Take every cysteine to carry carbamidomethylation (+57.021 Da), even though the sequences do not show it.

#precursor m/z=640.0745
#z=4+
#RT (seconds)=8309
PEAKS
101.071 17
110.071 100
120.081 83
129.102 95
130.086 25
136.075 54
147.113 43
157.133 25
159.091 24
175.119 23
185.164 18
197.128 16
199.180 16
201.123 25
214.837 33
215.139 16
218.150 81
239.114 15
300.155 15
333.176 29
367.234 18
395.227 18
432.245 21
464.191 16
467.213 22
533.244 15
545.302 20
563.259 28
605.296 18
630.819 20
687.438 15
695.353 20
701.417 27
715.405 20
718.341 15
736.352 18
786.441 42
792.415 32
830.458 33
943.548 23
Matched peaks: no ion series assigned
Interpretation: none found
Measured neutral mass: 2556.269 Da

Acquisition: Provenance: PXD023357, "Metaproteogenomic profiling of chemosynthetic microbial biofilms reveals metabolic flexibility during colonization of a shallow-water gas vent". Sample details: organism: microbial mat metagenome (Epsilon- and Gammaproteobacteria); material: filamentous microbial biofilm; setting: shallow-water marine gas vent, about 3 m depth; extract: total protein, Laemmli buffer and urea, in-gel trypsin digest; method: label-free nanoLC-MS/MS, C18, Q Exactive HF, data-dependent acquisition. Cleaved with trypsin.